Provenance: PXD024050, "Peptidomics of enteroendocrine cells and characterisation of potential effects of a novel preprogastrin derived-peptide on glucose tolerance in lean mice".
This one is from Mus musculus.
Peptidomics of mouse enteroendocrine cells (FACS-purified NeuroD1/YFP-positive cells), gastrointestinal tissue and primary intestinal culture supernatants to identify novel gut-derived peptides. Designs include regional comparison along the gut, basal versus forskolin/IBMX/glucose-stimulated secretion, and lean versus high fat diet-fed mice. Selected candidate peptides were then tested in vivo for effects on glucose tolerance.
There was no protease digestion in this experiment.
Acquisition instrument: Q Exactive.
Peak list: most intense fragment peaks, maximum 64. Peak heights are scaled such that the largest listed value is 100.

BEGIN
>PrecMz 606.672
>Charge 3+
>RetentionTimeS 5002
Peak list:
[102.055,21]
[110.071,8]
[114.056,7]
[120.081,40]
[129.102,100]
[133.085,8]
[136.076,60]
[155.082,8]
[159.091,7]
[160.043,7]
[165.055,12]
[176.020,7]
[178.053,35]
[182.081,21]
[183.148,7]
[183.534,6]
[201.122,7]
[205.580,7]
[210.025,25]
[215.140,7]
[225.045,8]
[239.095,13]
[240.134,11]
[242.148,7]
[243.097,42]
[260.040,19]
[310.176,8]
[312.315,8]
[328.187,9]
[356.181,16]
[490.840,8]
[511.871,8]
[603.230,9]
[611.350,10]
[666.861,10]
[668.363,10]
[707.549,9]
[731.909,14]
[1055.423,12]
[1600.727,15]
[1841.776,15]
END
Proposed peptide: (ac)-AELIQKKLQGEVEKY 90%
Molecular formula: C82H136N20O26; Monoisotopic mass: 1816.9935 Da; Cleavages seen: 6 of 14; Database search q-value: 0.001
Labelled peaks: imm(E) = 102.055, b1 = 114.056, imm(Y) = 136.076, y1 = 182.081, b2 = 243.097, y2 = 310.176, a3 = 328.187, b3 = 356.181, y10++ = 611.350, y11-NH3++ = 666.861, y12++ = 731.909